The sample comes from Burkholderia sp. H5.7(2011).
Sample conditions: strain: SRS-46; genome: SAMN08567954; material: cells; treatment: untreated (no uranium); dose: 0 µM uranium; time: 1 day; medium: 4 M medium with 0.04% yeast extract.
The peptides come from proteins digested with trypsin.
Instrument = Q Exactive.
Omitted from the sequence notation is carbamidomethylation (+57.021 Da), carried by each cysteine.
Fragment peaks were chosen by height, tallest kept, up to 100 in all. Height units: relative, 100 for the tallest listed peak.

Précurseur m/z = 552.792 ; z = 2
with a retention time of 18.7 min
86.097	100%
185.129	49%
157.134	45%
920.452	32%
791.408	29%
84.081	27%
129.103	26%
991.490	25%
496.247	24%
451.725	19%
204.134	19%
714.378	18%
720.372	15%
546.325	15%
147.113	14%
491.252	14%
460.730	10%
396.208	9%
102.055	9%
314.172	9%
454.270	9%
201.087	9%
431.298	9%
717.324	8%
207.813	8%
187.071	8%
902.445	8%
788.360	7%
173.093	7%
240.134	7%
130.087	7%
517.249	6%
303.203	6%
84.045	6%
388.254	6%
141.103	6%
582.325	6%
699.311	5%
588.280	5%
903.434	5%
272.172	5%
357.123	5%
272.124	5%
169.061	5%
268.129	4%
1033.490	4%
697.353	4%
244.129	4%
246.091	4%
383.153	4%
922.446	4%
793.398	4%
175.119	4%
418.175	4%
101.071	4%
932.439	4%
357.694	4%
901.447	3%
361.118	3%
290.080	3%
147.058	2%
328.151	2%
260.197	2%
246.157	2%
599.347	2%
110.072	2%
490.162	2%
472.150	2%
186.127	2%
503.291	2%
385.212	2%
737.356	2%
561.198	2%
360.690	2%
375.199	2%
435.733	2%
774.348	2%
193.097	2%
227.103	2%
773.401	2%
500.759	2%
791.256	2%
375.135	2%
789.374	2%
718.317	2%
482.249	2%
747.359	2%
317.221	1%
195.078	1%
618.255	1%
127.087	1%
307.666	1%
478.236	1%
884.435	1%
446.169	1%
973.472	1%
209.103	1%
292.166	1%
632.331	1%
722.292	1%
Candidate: none found
Neutral mass: 1103.569 Da